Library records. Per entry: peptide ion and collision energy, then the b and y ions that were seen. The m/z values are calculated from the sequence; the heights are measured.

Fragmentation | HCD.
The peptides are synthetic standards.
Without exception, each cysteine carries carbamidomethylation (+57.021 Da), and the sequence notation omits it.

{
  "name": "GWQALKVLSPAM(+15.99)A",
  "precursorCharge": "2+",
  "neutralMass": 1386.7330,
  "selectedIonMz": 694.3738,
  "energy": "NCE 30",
  "mz": [237.090, 244.108, 308.127, 372.167, 405.180, 443.204, 492.212, 540.814, 556.288, 783.451, 832.460, 896.535, 945.544, 983.567, 1016.581, 1151.657],
  "relInt": [83, 35, 14, 25, 100, 35, 69, 13, 27, 30, 29, 41, 12, 25, 18, 15],
  "annotation": ["y2", "b2", "y3", "b3", "y4", "b4", "y5", "b10^2+", "b5", "b7", "y8", "b8", "y9", "b9", "y10", "b11"]
}

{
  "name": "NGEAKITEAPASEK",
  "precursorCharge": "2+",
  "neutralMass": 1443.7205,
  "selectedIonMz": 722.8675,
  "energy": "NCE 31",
  "mz": [147.113, 276.155, 363.187, 434.225, 500.246, 531.277, 537.295, 572.814, 602.314, 613.330, 665.846, 714.378, 731.357, 832.405, 843.421, 914.458, 945.489, 1082.548],
  "relInt": [4, 4, 10, 3, 30, 54, 2, 4, 34, 22, 21, 8, 19, 100, 4, 7, 79, 1],
  "annotation": ["y1", "y2", "y3", "y4", "b5", "y5", "y10^2+", "y11^2+", "y6", "b6", "y13^2+", "b7", "y7", "y8", "b8", "b9", "y9", "b11"]
}

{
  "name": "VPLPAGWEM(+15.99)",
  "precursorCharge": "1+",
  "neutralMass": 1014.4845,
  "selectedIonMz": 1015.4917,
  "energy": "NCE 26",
  "mz": [197.128, 295.096, 310.213, 407.265, 478.302, 481.175, 535.324, 538.197, 609.234, 706.286, 721.403, 819.371, 850.446, 916.423],
  "relInt": [2, 2, 2, 2, 10, 3, 7, 3, 1, 100, 17, 11, 24, 14],
  "annotation": ["b2", "y2", "b3", "b4", "b5", "y3", "b6", "y4", "y5", "y6", "b7", "y7", "b8", "y8"]
}

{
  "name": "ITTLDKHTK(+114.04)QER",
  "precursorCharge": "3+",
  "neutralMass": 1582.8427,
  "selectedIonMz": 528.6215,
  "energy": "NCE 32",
  "mz": [175.119, 215.139, 388.206, 432.220, 456.736, 520.783, 578.297, 634.839, 674.358, 685.363, 705.373, 735.887, 775.406, 912.465, 1040.560, 1155.587],
  "relInt": [7, 17, 4, 7, 9, 20, 25, 24, 9, 94, 4, 100, 22, 25, 3, 5],
  "annotation": ["y1", "b2", "y5^2+", "y3", "y6^2+", "y7^2+", "y8^2+", "y9^2+", "y4", "y10^2+", "b11^2+", "y11^2+", "y5", "y6", "y7", "y8"]
}

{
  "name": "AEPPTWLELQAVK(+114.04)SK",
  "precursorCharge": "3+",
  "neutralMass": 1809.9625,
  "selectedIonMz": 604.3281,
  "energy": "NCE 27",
  "mz": [147.113, 201.087, 234.145, 387.727, 444.269, 476.283, 575.351, 646.388, 682.320, 757.422, 774.447, 805.949, 887.531, 924.446, 1016.573, 1037.530],
  "relInt": [3, 16, 5, 3, 2, 11, 13, 22, 1, 12, 8, 100, 4, 3, 3, 3],
  "annotation": ["y1", "b2", "y2", "y6^2+", "y7^2+", "y3", "y4", "y5", "b6", "y12^2+", "y6", "y13^2+", "y7", "b8", "y8", "b9"]
}

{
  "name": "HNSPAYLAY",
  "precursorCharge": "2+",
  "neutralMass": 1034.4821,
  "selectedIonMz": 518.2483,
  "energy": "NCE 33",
  "mz": [182.081, 252.109, 253.118, 254.119, 335.651, 339.141, 392.193, 507.231, 670.294, 783.378, 784.388, 854.416],
  "relInt": [63, 13, 30, 3, 5, 15, 3, 45, 100, 33, 11, 11],
  "annotation": ["y1", "b2", "y2", "b5^2+", "b6^2+", "b3", "b7^2+", "b5", "b6", "b7", "y7", "b8"]
}

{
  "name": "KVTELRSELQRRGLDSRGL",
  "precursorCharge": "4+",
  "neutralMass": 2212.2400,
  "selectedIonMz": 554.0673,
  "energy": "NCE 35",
  "mz": [132.102, 228.171, 424.249, 432.257, 437.249, 548.308, 586.003, 594.671, 623.682, 629.017, 635.871, 662.699, 675.715, 695.722, 717.389],
  "relInt": [5, 5, 14, 42, 5, 7, 33, 12, 2, 7, 5, 100, 5, 91, 5],
  "annotation": ["y1", "b2", "y11^3+", "y4", "y8^2+", "y14^3+", "y15^3+", "b15^3+", "b16^3+", "y16^3+", "y11^2+", "y17^3+", "b17^3+", "y18^3+", "y7"]
}

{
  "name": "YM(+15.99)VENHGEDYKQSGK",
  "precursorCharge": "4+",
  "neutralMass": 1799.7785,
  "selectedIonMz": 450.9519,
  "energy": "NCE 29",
  "mz": [147.113, 183.111, 204.134, 274.164, 291.166, 311.106, 355.695, 410.174, 419.225, 497.567, 506.241, 546.209, 546.579, 547.320, 574.770, 631.792, 696.313, 710.383, 745.847, 825.410, 847.340, 1011.474, 1091.410],
  "relInt": [15, 3, 12, 3, 29, 25, 100, 4, 32, 15, 11, 8, 8, 18, 12, 7, 12, 3, 3, 3, 2, 6, 2],
  "annotation": ["y1", "y5^3+", "y2", "y5^2+", "y3", "b2", "y6^2+", "b3", "y4", "y13^3+", "y9^2+", "b9^2+", "y14^3+", "y5", "y10^2+", "y11^2+", "y12^2+", "y6", "y13^2+", "y7", "b7", "y9", "b9"]
}